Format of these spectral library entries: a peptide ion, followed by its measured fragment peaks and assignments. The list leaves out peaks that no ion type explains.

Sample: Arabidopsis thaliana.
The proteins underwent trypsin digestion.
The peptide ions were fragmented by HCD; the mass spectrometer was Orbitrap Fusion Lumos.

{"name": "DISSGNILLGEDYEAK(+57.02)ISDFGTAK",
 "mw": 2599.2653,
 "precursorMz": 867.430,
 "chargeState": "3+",
 "mz": [175.07,199.18,200.14,201.12,218.15,227.18,229.12,259.10,285.16,298.14,302.10,316.15,319.20,341.22,346.14,372.19,376.22,385.17,398.24,442.19,523.29,547.80,556.24,557.22,574.25,638.31,659.34,669.32,670.31,687.33,693.85,725.35,751.36,782.40,783.39,800.42,815.88,835.39,838.43,844.39,892.43,896.47,900.94,913.50,948.47,957.48,1014.02,1023.54,1071.04,1094.58,1143.07,1178.08,1186.58,1223.63,1386.69,1501.72,1630.76,1687.78,1800.86,1801.87,1913.94],
 "relInt": [28,30,28,1000,44,30,297,42,43,80,24,100,21,27,100,42,60,65,32,114,218,25,27,81,92,45,24,28,76,169,54,232,52,22,43,54,49,24,192,530,31,22,430,30,37,564,136,115,65,153,113,48,227,85,69,69,34,189,67,80,29],
 "ann": ["int(SS)","int(IL-CO)","y2-H2O","a2","y2","int(IL)","b2","int(SGN)","int(GNI)","b3-H2O","int(GED)","b3","y3","int(NIL)","int(SSGN)","int(SGNI)","y4","b4-H2O","int(GNIL)","b5-H2O","y5","y10++","b6-H2O","b6-NH3","b6","y6","a7","b7-H2O","b7-NH3","b7","y12++","y7","y13++","b8-H2O","b8-NH3","b8","y14++","y15-H2O++","y8","y15++","y16-NH3++","b9-NH3","y16++","b9","y17-H2O++","y17++","y18++","y9","y19++","y10","y21++","y22-NH3++","y22++","y11","y12","y13","y14","y15","y16","y16 isotope","y17"]}
Assignment confidence: 0.90